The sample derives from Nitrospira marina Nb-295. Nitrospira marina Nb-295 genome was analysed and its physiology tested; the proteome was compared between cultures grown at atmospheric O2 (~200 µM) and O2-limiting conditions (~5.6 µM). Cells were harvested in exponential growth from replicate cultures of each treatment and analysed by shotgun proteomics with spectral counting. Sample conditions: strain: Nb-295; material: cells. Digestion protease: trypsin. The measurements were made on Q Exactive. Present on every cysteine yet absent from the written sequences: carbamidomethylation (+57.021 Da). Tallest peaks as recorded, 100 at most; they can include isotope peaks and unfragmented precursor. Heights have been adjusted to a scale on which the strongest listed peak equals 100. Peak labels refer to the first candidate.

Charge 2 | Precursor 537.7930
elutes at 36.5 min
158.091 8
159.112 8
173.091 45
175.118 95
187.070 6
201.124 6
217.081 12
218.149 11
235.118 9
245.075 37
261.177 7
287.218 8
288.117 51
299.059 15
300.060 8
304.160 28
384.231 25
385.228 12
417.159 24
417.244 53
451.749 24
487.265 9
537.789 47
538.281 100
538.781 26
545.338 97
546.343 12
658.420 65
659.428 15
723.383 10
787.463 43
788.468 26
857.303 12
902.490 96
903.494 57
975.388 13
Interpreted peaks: y1+ +R 175.12, y2+ +E 304.16, y3+ +I 417.24, y4+ +K 545.34, y5+ +L 658.42, y7+ +ED 902.49, y7++ 451.75, y8++ +A 487.27, b2+ +TA 173.09, b4+ +ED 417.16, y1-NH3+ 158.09, prec++ 537.79, int. ED-CO 217.08, int. ED 245.08, y4+ isotope 546.34, y5+ isotope 659.43, y7+ isotope 903.49
What it could be:
1. TAEDLKIER (prob. 65%)
2. TADELKIER (prob. 35%)
The peaks leave doubt about the order of one residue pair.
Observed mass: 1073.571 Da